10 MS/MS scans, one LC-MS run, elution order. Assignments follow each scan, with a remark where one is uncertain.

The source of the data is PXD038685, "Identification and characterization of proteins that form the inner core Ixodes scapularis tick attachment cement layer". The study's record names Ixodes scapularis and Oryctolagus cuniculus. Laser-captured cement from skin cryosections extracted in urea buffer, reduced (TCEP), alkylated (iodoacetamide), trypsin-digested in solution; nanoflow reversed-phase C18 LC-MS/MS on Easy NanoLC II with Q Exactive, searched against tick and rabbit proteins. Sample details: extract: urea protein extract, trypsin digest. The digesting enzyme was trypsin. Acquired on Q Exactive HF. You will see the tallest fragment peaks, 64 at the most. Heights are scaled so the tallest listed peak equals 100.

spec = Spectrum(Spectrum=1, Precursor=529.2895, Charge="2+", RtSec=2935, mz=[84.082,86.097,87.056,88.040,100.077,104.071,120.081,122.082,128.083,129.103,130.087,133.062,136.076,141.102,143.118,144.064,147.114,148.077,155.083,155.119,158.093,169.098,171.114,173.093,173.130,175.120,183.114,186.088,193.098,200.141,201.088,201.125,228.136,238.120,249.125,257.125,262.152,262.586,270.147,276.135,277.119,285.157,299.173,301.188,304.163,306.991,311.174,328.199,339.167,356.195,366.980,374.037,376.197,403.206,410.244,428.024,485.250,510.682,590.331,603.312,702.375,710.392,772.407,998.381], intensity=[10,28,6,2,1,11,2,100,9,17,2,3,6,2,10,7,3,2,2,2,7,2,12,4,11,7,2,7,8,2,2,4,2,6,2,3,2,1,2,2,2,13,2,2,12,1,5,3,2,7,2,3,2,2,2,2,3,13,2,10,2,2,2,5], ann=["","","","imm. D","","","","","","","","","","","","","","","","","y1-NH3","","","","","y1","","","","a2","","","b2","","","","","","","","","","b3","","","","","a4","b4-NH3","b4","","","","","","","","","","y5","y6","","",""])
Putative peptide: VQAGVDVVDR - likely

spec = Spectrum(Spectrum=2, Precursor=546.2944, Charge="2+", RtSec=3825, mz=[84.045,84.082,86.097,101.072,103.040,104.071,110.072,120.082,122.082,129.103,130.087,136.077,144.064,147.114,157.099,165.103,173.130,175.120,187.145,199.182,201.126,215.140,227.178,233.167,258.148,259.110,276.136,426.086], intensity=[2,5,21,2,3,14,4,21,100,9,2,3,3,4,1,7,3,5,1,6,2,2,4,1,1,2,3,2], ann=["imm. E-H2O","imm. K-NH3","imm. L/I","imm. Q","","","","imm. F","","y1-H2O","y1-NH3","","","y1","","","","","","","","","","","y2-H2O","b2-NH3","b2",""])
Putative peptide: FQEALAGVEK - long shot

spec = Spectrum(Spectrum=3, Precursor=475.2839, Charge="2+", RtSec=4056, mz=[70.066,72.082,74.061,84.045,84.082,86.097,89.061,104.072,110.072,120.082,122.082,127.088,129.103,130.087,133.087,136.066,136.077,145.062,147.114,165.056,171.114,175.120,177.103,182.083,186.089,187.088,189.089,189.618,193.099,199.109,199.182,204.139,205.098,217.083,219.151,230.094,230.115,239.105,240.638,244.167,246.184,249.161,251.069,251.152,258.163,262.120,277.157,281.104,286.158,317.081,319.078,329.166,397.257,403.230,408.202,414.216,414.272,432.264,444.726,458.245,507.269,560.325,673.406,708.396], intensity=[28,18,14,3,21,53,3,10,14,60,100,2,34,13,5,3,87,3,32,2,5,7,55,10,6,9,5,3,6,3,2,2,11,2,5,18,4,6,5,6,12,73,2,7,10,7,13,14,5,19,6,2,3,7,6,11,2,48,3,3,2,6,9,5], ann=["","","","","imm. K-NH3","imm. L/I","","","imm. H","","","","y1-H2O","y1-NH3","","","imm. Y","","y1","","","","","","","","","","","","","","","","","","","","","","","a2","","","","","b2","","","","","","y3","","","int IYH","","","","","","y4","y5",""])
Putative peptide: YIIYHIK - toss-up

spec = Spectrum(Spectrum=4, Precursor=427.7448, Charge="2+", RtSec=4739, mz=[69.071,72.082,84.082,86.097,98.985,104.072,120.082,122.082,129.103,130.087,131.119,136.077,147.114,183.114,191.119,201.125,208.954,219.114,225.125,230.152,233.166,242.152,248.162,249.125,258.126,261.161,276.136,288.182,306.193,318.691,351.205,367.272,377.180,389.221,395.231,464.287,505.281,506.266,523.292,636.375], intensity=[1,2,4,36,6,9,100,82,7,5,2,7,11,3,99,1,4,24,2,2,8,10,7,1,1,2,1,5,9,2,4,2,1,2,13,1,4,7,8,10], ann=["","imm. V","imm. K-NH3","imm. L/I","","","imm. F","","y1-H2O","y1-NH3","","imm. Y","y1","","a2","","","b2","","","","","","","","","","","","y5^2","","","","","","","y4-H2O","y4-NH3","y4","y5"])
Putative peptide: FAINVYK - long shot

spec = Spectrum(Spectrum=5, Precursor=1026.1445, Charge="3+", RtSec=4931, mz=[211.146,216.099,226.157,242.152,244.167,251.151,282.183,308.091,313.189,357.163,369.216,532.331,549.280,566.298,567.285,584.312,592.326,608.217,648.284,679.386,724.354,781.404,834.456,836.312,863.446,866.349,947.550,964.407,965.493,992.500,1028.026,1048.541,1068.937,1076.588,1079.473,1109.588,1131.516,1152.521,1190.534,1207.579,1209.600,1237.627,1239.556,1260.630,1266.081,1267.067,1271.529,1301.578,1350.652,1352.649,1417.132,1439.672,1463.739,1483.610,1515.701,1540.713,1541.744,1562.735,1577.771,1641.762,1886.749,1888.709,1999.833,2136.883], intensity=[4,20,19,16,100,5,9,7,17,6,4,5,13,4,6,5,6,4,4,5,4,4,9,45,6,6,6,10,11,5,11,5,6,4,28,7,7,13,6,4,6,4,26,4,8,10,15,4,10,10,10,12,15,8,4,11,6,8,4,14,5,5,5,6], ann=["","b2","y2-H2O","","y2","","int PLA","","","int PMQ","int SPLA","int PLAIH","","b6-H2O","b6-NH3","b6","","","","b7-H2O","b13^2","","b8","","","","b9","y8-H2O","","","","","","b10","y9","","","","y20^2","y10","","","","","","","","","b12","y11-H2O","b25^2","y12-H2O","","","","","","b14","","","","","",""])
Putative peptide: NTSPLAIHIEC(cam)NPDGSYKPMQC(cam)FGDPK - very likely
Modified residues: carbamidomethylation on C11 and carbamidomethylation on C22
Theoretical neutral mass: 3075.3889 Da
Precursor error: +7.4 ppm
Order taken from the database: N1-T2, S3-A6, C11-N12, G15-Y17, P19-D25, P26-K27

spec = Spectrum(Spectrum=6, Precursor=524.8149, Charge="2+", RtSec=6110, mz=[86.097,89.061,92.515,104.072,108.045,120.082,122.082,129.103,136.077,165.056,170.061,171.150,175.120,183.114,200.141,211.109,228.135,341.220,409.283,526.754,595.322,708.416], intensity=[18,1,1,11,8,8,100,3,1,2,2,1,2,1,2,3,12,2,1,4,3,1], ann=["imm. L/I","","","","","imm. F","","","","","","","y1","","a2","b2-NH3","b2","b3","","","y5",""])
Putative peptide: LNIISSFVR - likely

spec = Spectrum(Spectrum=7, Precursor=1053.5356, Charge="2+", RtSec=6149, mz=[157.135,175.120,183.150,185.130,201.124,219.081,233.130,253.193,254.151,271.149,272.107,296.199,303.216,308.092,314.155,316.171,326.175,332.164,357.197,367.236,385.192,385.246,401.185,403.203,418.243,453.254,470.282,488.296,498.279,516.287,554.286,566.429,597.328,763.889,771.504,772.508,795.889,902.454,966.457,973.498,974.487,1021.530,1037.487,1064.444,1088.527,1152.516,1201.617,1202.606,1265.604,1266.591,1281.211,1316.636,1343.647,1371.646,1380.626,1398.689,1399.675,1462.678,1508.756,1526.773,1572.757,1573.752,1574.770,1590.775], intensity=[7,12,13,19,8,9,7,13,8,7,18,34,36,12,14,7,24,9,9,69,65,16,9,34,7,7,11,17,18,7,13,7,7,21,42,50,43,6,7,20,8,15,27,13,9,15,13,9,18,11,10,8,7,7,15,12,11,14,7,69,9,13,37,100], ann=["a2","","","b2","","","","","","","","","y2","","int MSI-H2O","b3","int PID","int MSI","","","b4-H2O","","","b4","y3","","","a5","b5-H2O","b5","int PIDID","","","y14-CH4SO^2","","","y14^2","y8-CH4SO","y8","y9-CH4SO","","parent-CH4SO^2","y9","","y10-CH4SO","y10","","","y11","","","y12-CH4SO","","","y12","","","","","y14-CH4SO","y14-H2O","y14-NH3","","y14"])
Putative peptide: IAMSIPIDIDAGM(ox)NMVDRK - toss-up; else IAMSIPIDIDAGMNM(ox)VDRK - toss-up
The site of the modification is ambiguous.

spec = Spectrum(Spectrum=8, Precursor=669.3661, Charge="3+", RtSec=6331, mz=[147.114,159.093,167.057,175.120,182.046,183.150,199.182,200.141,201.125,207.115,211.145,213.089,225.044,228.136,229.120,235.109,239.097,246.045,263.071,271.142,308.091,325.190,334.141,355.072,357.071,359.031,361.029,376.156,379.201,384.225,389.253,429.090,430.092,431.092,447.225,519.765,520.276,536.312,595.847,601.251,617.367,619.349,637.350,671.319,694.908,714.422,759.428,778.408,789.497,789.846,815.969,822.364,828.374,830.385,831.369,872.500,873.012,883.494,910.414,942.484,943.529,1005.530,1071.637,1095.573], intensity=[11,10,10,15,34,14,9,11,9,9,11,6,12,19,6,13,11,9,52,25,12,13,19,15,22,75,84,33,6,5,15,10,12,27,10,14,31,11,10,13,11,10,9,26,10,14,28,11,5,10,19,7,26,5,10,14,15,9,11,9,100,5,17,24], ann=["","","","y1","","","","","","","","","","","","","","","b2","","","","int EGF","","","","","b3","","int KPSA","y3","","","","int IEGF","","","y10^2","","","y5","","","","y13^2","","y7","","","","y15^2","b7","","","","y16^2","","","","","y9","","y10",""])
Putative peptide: DM(ox)LIEGFIKPSAAIDLTR - near certain
Modified residues: oxidation on M2
Theoretical neutral mass: 2005.0554 Da
Precursor error: +10.5 ppm
Order taken from the database: D1-M2, I4-E5, G6-F7, P10-S11, I14-D15, L16-T17

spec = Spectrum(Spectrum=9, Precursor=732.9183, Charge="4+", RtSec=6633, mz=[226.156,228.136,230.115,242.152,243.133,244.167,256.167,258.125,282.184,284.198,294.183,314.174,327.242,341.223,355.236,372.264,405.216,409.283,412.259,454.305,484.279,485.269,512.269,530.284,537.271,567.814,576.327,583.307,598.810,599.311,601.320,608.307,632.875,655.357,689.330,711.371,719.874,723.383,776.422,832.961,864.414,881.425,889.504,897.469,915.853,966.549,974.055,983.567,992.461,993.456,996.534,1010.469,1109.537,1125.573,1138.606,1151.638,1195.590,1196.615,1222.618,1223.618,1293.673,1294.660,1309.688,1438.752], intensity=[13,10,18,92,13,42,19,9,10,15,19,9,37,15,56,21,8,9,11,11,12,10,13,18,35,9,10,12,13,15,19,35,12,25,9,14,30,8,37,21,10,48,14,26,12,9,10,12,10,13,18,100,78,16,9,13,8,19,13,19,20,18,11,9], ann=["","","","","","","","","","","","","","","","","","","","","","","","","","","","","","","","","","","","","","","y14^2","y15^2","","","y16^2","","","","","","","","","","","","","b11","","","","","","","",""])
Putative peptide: QNILSLPLGSQIIAVPVNSSLSWHINK - toss-up
Probable second peptide in the scan: VAALVEC(cam)IANEFK/2 at m/z 732.39, with b3 at 242.152, y2 at 294.183, b4 at 355.236, b5 at 454.305, y4 at 537.271, y5 at 608.307, y10 at 1222.618

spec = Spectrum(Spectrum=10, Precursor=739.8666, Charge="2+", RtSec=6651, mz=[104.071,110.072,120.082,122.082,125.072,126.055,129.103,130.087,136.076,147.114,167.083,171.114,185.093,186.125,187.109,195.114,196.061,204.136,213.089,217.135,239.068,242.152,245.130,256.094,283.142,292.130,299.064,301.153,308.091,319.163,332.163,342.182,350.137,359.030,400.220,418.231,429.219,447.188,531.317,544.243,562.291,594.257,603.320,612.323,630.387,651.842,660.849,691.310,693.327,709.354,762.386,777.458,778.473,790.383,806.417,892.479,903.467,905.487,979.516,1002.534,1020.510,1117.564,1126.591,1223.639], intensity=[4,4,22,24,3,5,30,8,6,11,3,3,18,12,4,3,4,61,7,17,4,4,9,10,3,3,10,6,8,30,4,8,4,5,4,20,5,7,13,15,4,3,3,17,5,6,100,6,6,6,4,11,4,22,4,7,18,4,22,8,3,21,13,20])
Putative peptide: unidentified